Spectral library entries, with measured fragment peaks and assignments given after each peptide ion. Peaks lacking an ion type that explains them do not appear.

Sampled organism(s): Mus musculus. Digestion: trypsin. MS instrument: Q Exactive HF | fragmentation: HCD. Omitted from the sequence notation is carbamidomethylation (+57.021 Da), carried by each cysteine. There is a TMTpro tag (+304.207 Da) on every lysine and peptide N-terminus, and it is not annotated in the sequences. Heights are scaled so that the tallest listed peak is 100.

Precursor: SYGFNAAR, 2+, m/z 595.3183
944.479=8 b6
873.443=22 b5
798.390=14 y7
759.400=27 b4
731.404=15 a4
635.326=10 y6
612.331=60 b3
578.305=6 y5
555.310=17 b2
482.202=6 internal-YGFN
414.209=21 y4-NH3
392.246=25 b1
390.177=9 internal-GFNA
319.140=11 internal-GFN
317.193=10 y3
305.214=40 tag ion
300.167=7 y3-NH3
246.156=15 y2
229.130=11 y2-NH3
175.119=100 y1
158.093=45 y1-NH3
157.109=8 y1-H2O
136.076=21 Imm-Y
120.081=53 Imm-F
Confidence: firm, 99%

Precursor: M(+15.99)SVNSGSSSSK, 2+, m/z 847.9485
1243.640=32 y10
1156.613=19 y9
1057.545=41 y8
943.502=35 y7
919.482=18 b7-CH4SO
856.471=47 y6
832.449=19 b6-CH4SO
815.949=100 precursor-CH4SO^2+
799.448=24 y5
775.427=27 b5-CH4SO
712.417=43 y4
688.396=52 b4-CH4SO
625.384=56 y3
574.352=43 b3-CH4SO
539.282=25 b2
538.352=50 y2
475.284=52 b2-CH4SO
452.250=27 b1
451.320=72 y1
305.214=71 tag ion
Confidence: firm, 99%

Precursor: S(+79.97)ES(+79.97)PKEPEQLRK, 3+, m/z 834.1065
1203.702=19 y7
1074.667=85 y6
1057.638=14 y6-NH3
901.546=15 y10-H3PO4^2+
867.032=93 y9^2+
858.027=19 y9-H2O^2+
848.564=27 y4
801.447=13 precursor-H3PO4^3+
670.277=23 b3-H3PO4
659.404=34 internal-PKE
624.346=16 internal-PEQLR
537.833=98 y6^2+
503.279=39 b2-H3PO4
451.320=74 y1
424.785=23 y4^2+
305.214=100 tag ion
Confidence: firm, 99%

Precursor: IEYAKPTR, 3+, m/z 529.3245
1168.666=25 y7
1039.623=14 y6
876.558=8 y5
781.442=19 b4
710.405=26 b3
607.376=29 b5^2+
584.836=10 y7^2+
547.341=39 b2
520.316=12 y6^2+
418.298=40 b1
390.303=21 a1
373.219=47 y3
356.193=30 y3-NH3
305.214=52 tag ion
175.119=100 y1
158.092=18 y1-NH3
136.076=16 Imm-Y
Confidence: firm, 99%

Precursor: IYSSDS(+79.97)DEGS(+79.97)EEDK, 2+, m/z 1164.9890
1194.541=8 y8-H3PO4
1183.544=6 b8-H3PO4
1079.515=13 y7-H3PO4
1054.501=22 b7-H3PO4
950.476=17 y6-H3PO4
939.473=6 b6-H3PO4
893.454=9 y5-H3PO4
870.455=17 b5
824.432=6 y4
806.422=6 y4-H2O
755.426=6 b4
737.415=4 b4-H2O
695.388=11 y3
677.378=4 y3-H2O
668.395=15 b3
650.384=5 b3-H2O
640.400=4 a3
581.362=34 b2
566.347=20 y2
553.368=10 a2
451.320=91 y1
418.299=100 b1
390.304=74 a1
305.214=78 tag ion
136.076=7 Imm-Y
Confidence: firm, 99%

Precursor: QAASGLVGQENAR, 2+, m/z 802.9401
1172.603=55 y12
1101.566=31 y11
1030.529=28 y10
943.496=21 y9
931.554=20 b7
886.474=8 y8
832.486=50 b6
794.425=7 precursor-NH3^2+
773.392=17 y7
719.401=59 b5
701.391=7 b5-H2O
674.321=30 y6
662.380=16 b4
657.295=12 y6-NH3
575.348=26 b3
504.311=52 b2
489.243=7 y4
476.316=13 a2
433.273=100 b1
405.278=34 a1
360.199=61 y3
343.173=23 y3-NH3
315.130=8 internal-GQE
305.215=46 tag ion
246.156=15 y2
229.130=10 y2-NH3
186.087=13 internal-GQ
175.119=62 y1
158.093=27 y1-NH3
Confidence: firm, 99%